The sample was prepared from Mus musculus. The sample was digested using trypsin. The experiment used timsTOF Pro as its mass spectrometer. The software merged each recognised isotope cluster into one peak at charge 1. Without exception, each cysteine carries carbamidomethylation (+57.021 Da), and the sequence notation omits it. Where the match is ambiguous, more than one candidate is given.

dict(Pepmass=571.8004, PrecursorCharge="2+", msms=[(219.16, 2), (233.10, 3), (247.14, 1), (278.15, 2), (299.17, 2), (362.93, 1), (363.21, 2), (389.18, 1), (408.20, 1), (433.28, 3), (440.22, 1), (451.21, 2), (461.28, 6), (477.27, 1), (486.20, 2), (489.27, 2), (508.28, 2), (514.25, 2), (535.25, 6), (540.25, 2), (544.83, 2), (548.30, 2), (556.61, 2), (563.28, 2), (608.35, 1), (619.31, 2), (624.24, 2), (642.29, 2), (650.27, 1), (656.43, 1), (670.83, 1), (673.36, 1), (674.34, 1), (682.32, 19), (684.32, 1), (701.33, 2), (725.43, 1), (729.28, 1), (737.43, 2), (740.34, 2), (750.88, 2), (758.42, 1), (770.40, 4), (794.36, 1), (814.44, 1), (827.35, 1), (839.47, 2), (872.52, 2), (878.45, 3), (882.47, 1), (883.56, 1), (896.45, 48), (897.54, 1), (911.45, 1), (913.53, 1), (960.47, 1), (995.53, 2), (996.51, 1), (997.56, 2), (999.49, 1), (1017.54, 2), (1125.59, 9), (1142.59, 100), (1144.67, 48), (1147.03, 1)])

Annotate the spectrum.
247.14 [b(2)], 278.15 [y(2)], 389.18 [y(3)-H2O], 433.28 [a(3)], 440.22 [y(6)-NH3 2+], 461.28 [b(3)], 489.27 [y(7)-H2O 2+], 535.25 [y(4)], 563.28 [precursor-NH3 2+], 608.35 [b(4)], 619.31 [int(K[hydroxyisobutyryl]FQE)], 682.32 [y(5)], 878.45 [y(6)-H2O], 896.45 [y(6)], 995.53 [y(7)], 1142.59 [precursor]

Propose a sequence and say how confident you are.
FVK[hydroxyisobutyryl]FQEMK
P(correct): 0.90
Lower-ranked matches: nothing close